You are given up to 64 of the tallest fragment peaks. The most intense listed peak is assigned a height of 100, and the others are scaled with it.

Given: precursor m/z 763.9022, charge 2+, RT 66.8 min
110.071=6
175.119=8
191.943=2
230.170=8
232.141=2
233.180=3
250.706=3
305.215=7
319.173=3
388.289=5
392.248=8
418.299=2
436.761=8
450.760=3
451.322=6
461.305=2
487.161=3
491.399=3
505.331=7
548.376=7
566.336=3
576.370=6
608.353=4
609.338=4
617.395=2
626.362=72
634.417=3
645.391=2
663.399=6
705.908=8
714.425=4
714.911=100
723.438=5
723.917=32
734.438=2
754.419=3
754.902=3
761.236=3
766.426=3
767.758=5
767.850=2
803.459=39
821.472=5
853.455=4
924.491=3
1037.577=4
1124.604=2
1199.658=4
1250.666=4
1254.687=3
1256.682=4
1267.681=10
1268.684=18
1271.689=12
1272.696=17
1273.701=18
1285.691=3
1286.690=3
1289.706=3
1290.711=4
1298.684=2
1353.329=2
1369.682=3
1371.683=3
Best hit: [TMTpro]-SLASAS[Phospho]PPLSGR (99%)
PTMs: a TMTpro tag on the N-terminus and phosphorylation on S6
Calculated mass: 1525.7826 Da
Mass error: +4.7 ppm
Share of listed intensity explained: 54%
Cleavages seen: 9 of 11
Protein match: Liprin-alpha 4 (Ppfia4, B8QI36)
Peptide ends: one end was not made by the enzyme
Marked peaks:
110.071=6 (unknown)
175.119=8 (y1)
191.943=2 (unknown)
230.170=8 (unknown)
232.141=2 (y2)
233.180=3 (unknown)
250.706=3 (unknown)
305.215=7 (intact tag)
319.173=3 (y3)
388.289=5 (unknown)
392.248=8 (b1)
418.299=2 (unknown)
436.761=8 (unknown)
450.760=3 (unknown)
451.322=6 (unknown)
461.305=2 (unknown)
487.161=3 (unknown)
491.399=3 (unknown)
505.331=7 (b2)
548.376=7 (a3)
566.336=3 (unknown)
576.370=6 (b3)
608.353=4 (y6-18)
609.338=4 (y6-17)
617.395=2 (unknown)
626.362=72 (y6)
634.417=3 (unknown)
645.391=2 (b4-18)
663.399=6 (b4)
705.908=8 (unknown)
714.425=4 (unknown)
714.911=100 (prec-98^2)
723.438=5 (unknown)
723.917=32 (unknown)
734.438=2 (b5)
754.419=3 (unknown)
754.902=3 (unknown)
761.236=3 (unknown)
766.426=3 (y8-98)
767.758=5 (unknown)
767.850=2 (unknown)
803.459=39 (b6-98)
821.472=5 (unknown)
853.455=4 (y9-98)
924.491=3 (y10-98)
1037.577=4 (y11-98)
1124.604=2 (unknown)
1199.658=4 (unknown)
1250.666=4 (unknown)
1254.687=3 (unknown)
1256.682=4 (unknown)
1267.681=10 (unknown)
1268.684=18 (unknown)
1271.689=12 (unknown)
1272.696=17 (unknown)
1273.701=18 (unknown)
1285.691=3 (unknown)
1286.690=3 (unknown)
1289.706=3 (unknown)
1290.711=4 (unknown)
1298.684=2 (unknown)
1353.329=2 (unknown)
1369.682=3 (unknown)
1371.683=3 (unknown)

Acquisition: The sample analysed here came from Mus musculus. Sample conditions: material: whole brain; time: postnatal day 21; extract: phosphopeptide immunoaffinity enrichment. For digestion, trypsin was used. The instrument in this experiment was Orbitrap Fusion; ions were fragmented by HCD.